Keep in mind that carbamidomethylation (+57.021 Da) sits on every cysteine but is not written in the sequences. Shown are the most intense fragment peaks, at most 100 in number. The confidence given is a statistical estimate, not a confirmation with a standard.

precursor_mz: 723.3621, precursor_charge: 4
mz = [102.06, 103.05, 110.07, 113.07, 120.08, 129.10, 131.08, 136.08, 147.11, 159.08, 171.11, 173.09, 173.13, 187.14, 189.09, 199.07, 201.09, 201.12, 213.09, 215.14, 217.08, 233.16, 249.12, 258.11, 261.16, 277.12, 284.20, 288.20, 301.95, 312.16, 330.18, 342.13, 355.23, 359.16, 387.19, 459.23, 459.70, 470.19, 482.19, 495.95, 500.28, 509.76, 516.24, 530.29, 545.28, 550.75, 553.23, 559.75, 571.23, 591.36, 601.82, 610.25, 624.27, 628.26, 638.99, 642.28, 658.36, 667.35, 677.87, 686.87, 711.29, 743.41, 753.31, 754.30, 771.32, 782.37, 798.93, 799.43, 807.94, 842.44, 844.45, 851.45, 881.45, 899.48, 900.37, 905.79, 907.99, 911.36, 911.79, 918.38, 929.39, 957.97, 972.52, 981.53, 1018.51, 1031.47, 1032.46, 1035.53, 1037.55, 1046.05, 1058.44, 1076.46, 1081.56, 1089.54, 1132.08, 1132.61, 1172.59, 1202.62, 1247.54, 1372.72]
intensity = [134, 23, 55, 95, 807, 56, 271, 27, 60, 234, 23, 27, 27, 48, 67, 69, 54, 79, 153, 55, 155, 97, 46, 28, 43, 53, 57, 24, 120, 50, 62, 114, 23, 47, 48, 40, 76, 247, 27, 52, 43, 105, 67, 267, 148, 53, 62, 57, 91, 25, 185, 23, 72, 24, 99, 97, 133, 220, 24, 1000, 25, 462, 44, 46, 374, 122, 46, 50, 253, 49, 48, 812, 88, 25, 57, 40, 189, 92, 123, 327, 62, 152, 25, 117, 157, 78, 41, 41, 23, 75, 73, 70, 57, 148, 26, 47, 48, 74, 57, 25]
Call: GTPDEQTAEFLSELGIIAHVDHPNTAK, probability 0.99
Mods: none | Theoretical neutral mass: 2889.4145 Da | Precursor error: +1.7 ppm | Share of listed intensity explained: 76%
What each peak is: [(147.11, "y_1"), (530.29, "y_5"), (667.35, "y_6"), (782.37, "y_7"), (881.45, "y_8"), (1018.51, "y_9"), (509.76, "y_9++"), (1089.54, "y_10"), (545.28, "y_10++"), (1202.62, "y_11"), (601.82, "y_11++"), (658.36, "y_12++"), (1372.72, "y_13"), (686.87, "y_13++"), (743.41, "y_14++"), (495.95, "y_14+++"), (807.94, "y_15++"), (851.45, "y_16++"), (907.99, "y_17++"), (981.53, "y_18++"), (1046.05, "y_19++"), (1081.56, "y_20++"), (1132.08, "y_21++"), (159.08, "b_2"), (628.26, "b_6"), (929.39, "b_9"), (1076.46, "b_10"), (129.10, "y_1-H2O"), (201.12, "y_2-NH3"), (677.87, "y_13-H2O++"), (798.93, "y_15-H2O++"), (799.43, "y_15-NH3++"), (842.44, "y_16-H2O++"), (899.48, "y_17-NH3++"), (972.52, "y_18-H2O++"), (1037.55, "y_19-NH3++"), (482.19, "b_5-H2O"), (610.25, "b_6-H2O"), (711.29, "b_7-H2O"), (1058.44, "b_10-H2O"), (131.08, "a_2"), (171.11, "internal-LG"), (173.09, "internal-TA"), (189.09, "internal-SE-CO"), (199.07, "internal-SE-H2O"), (201.09, "internal-AE"), (213.09, "internal-PD"), (217.08, "internal-SE"), (233.16, "internal-FL-CO"), (249.12, "internal-EF-CO"), (258.11, "internal-EQ"), (261.16, "internal-FL"), (277.12, "internal-EF"), (284.20, "internal-LGI"), (342.13, "internal-PDE"), (355.23, "internal-GIIA"), (359.16, "internal-EQT"), (387.19, "internal-SELG"), (470.19, "internal-PDEQ"), (571.23, "internal-PDEQT"), (642.28, "internal-PDEQTA"), (102.06, "imm E"), (110.07, "imm H"), (120.08, "imm F")]

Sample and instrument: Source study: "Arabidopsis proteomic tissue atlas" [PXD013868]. Sample source (organism): Arabidopsis thaliana. Experimental condition: strain: Columbia-0; genotype: wild type. Proteolysis was carried out with trypsin. MS/MS on Q Exactive HF, fragmentation by HCD.